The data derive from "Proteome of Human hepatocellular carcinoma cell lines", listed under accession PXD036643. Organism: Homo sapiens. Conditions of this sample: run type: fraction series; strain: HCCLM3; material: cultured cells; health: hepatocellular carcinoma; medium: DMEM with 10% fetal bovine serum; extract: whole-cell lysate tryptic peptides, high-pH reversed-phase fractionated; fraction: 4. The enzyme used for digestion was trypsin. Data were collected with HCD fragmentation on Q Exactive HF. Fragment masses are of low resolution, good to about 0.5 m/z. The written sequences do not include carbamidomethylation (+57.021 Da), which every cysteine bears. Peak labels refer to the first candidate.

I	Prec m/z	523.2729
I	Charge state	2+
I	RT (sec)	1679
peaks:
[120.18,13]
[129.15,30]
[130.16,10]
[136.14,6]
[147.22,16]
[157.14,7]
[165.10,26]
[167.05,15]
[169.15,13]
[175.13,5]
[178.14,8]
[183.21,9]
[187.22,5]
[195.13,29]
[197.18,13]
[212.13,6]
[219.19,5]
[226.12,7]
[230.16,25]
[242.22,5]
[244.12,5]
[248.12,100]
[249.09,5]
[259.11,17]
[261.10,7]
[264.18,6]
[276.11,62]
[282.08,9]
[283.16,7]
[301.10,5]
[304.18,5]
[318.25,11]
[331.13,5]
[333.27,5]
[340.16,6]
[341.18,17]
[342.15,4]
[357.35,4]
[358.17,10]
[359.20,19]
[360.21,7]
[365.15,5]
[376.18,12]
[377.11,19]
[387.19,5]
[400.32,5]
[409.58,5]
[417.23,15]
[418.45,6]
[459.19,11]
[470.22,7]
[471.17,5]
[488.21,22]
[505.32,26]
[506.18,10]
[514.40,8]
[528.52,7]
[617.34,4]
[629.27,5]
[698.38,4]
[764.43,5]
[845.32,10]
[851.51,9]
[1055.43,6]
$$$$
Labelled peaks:
147.22: y1
261.10: y2
318.25: y3
417.23: y4
617.34: y6
764.43: y7
851.51: y8
195.13: b2
282.08: b3
629.27: b6
129.15: y1-H2O
244.12: y2-NH3
301.10: y3-NH3
400.32: y4-NH3
264.18: b3-H2O
167.05: a2
514.40: p-H2O²⁺
120.18: immonium F
Peptide: GHSFSLVGNK [secure, 99%]
Mods: none
Chemical formula: C46H72N14O14
Theoretical neutral mass: 1044.5352 Da
Termini: one end was not made by the enzyme
Stretches of unproven order: G1-H2, S5-L6